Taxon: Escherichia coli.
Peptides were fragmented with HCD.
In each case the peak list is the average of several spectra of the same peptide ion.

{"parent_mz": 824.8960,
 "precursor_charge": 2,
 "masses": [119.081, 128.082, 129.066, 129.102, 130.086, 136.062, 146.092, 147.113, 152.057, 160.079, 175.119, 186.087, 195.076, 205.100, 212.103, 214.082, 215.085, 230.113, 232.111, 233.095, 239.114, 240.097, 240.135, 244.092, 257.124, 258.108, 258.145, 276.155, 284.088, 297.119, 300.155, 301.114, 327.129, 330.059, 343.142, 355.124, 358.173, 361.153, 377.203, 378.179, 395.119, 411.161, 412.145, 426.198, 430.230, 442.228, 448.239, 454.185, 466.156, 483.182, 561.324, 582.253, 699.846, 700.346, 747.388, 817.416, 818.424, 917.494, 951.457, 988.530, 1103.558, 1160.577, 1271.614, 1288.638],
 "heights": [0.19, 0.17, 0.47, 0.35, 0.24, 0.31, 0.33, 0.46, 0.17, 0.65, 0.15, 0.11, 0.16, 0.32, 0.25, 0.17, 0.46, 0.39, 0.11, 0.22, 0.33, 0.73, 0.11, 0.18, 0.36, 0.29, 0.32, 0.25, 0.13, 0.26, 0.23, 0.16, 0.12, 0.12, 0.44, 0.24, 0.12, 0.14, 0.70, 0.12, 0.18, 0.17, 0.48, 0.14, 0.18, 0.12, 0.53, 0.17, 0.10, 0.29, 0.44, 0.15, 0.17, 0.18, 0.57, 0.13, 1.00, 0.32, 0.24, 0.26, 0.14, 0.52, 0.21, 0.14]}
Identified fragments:
| m/z | ion |
|---|---|
| 147.113 | y1+ |
| 276.155 | y2+ |
| 377.203 | y3+ |
| 448.239 | y4+ |
| 561.324 | y5+ |
| 747.388 | y7+ |
| 818.424 | y8+ |
| 917.494 | y9+ |
| 988.530 | y10+ |
| 1103.558 | y11+ |
| 1160.577 | y12+ |
| 1288.638 | y13+ |
| 233.095 | b2+ |
| 361.153 | b3+ |
| 129.102 | y1-H2O+ |
| 130.086 | y1-NH3+ |
| 258.145 | y2-H2O+ |
| 430.230 | y4-H2O+ |
| 1271.614 | y13-NH3+ |
| 699.846 | y14-H2O++ |
| 215.085 | b2-H2O+ |
| 343.142 | b3-H2O+ |
| 205.100 | a2+ |
| 129.066 | internal AG |
| 186.087 | internal QG |
| 212.103 | internal TQ-H2O |
| 230.113 | internal TQ |
| 240.097 | internal AGE-H2O |
| 244.092 | internal GDA |
| 257.124 | internal QQ |
| 258.108 | internal AGE |
| 300.155 | internal GEL |
| 301.114 | internal QGD |
| 358.173 | internal TQQ |
| 700.346 | y14-H2O++ 13C |
Best candidate: MTQQGDAVAGELATEK
Estimated confidence: confident, 99%
Modified residues: none
Calculated monoisotopic mass: 1647.7774 Da
Intensity explained: 66%
From protein: Uncharacterized protein YjiH (yjiH, P39379)
Location: 1-16
Protein's organism: Escherichia coli